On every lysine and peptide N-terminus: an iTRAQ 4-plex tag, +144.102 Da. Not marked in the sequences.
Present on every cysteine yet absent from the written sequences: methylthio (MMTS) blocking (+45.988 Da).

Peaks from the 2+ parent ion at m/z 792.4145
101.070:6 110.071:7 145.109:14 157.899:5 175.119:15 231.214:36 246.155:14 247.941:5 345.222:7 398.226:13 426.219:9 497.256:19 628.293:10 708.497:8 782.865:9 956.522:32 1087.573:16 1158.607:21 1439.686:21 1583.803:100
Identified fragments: y1 at 175.119 | y9 at 956.522 | y10 at 1087.573 | y11 at 1158.607 | b3 at 426.219 | b4 at 497.256 | b5 at 628.293 | a3 at 398.226 | precursor at 1583.803 | immonium H at 110.071 | whole tag at 145.109
Interpretation: SGHAMPAVGLGTWR, probability 90%
PTMs: only the fixed ones
Precursor error: -1.0 ppm
Matched intensity: 70%
Backbone bonds with an ion: 4 of 13
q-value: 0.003

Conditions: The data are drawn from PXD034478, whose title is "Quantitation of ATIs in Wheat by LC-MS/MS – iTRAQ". Organisms in this study: Triticum aestivum and Triticum turgidum subsp. durum. Cleavage enzyme: trypsin. Spectra from Q Exactive HF.